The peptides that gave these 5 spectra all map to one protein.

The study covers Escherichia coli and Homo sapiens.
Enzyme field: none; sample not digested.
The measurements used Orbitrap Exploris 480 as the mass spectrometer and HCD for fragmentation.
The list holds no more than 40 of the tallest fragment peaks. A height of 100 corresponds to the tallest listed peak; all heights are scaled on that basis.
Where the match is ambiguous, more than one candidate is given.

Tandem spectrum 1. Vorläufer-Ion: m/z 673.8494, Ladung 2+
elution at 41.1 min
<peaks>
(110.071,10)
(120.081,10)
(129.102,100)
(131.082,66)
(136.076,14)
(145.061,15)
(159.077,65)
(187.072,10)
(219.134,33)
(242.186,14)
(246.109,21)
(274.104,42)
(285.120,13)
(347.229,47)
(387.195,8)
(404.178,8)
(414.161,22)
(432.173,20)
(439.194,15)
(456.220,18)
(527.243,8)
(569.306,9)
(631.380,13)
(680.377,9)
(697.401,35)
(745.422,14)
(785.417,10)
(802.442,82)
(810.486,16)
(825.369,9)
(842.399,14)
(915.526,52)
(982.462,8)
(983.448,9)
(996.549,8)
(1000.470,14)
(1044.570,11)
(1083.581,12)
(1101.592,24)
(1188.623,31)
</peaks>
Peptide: SASGELGNGNIKLS
Probability: 99%
Alternatives: nothing close
Marked peaks:
ion	m/z
y2	219.134
y3	347.229
y6	631.380
y7	745.422
y8	802.442
y9	915.526
y10	1044.570
y11	1101.592
y12	1188.623
b2	159.077
b3	246.109
b5	432.173
b11	1000.470
y8-17	785.417
y11-18	1083.581
b4-18	285.120
b5-18	414.161
b6-18	527.243
b11-18	982.462
b11-17	983.448
a2	131.082
a5	404.178
int SG	145.061
int GE	187.072
int IK	242.186
int SGE	274.104

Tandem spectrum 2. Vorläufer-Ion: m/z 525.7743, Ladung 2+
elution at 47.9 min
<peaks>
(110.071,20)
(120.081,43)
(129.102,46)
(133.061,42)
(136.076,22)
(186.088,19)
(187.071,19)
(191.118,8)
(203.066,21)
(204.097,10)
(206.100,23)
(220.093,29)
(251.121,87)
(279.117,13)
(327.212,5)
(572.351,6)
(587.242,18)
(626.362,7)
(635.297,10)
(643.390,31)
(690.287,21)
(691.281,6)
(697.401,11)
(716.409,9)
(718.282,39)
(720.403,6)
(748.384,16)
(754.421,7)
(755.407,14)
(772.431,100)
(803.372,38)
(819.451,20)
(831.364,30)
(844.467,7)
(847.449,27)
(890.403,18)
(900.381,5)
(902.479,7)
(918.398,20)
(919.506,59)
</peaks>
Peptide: MFEARLVQG
Probability: 99%
Alternatives: nothing close
Marked peaks:
ion	m/z
y2	204.097
y5	572.351
y6	643.390
y7	772.431
y8	919.506
b2	279.117
b5	635.297
b6	748.384
b7	847.449
y2-18	186.088
y2-17	187.071
y6-17	626.362
y7-18	754.421
y7-17	755.407
y8-17	902.479
a2	251.121
a7	819.451
imm. F	120.081

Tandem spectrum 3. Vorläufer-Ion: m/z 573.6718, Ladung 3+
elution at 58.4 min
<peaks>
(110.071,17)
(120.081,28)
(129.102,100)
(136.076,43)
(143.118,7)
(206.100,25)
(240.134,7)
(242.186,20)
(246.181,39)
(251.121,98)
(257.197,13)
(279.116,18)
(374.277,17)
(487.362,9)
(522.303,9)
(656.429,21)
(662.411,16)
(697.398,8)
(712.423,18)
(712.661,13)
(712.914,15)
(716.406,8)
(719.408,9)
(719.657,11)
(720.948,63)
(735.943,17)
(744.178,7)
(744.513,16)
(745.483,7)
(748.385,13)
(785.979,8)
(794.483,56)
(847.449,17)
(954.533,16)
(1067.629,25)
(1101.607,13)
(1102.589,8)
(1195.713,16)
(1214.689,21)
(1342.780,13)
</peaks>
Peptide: MFEARLVQGSILKKV
Probability: 99%
Alternatives: nothing close
Marked peaks:
ion	m/z
y2	246.181
y3	374.277
y4	487.362
y12^2	656.429
y13^2	720.948
y14^2	794.483
b2	279.116
b6	748.385
b7	847.449
y14-17^2	785.979
a2	251.121
int LK	242.186
int KK	257.197
imm. F	120.081

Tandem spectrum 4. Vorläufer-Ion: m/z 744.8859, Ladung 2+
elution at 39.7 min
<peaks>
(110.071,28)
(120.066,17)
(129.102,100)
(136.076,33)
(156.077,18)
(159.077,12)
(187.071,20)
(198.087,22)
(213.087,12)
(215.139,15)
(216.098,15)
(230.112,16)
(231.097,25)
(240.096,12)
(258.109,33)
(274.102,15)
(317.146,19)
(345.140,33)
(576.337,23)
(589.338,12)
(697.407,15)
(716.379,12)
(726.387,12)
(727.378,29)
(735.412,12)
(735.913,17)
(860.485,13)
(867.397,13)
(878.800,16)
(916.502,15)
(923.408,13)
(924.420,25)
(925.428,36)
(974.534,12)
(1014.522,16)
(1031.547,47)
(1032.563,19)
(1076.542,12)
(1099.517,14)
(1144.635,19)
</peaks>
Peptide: ASGELGNGNIKLSQT
Probability: 99%
Alternatives: nothing close
Marked peaks:
ion	m/z
y1	120.066
y5	576.337
y8	860.485
y9	974.534
y10	1031.547
y11	1144.635
b2	159.077
b3	216.098
b4	345.140
y2-18	230.112
y2-17	231.097
y3-18	317.146
y10-17	1014.522
b3-18	198.087
int SGE	274.102

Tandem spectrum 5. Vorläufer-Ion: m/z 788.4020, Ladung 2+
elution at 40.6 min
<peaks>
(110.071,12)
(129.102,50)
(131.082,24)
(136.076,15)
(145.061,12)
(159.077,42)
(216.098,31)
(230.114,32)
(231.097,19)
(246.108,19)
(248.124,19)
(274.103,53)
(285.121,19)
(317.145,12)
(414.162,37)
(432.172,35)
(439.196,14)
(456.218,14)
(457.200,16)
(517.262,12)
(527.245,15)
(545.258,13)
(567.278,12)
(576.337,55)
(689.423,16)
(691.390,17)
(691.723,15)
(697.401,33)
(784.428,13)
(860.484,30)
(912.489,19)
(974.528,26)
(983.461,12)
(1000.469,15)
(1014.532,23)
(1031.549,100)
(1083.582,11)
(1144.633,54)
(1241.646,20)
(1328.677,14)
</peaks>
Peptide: SASGELGNGNIKLSQT
Probability: 99%
Alternatives: nothing close
Marked peaks:
ion	m/z
y2	248.124
y5	576.337
y6	689.423
y8	860.484
y9	974.528
y10	1031.549
y11	1144.633
b2	159.077
b3	246.108
b5	432.172
b6	545.258
b11	1000.469
b13	1241.646
b14	1328.677
y2-18	230.114
y2-17	231.097
y3-18	317.145
b4-18	285.121
b5-18	414.162
b6-18	527.245
a2	131.082
a6	517.262
int SG	145.061
int SQ	216.098
int SGE	274.103

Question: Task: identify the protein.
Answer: Proliferating cell nuclear antigen (PCNA, P12004, Homo sapiens).

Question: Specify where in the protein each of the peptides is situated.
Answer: MFEARLVQG (1-9), MFEARLVQGSILKKV (1-15), SASGELGNGNIKLS (170-183), SASGELGNGNIKLSQT (170-185), ASGELGNGNIKLSQT (171-185).

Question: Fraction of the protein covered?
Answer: The protein has 261 residues and they cover 31 of them (12%).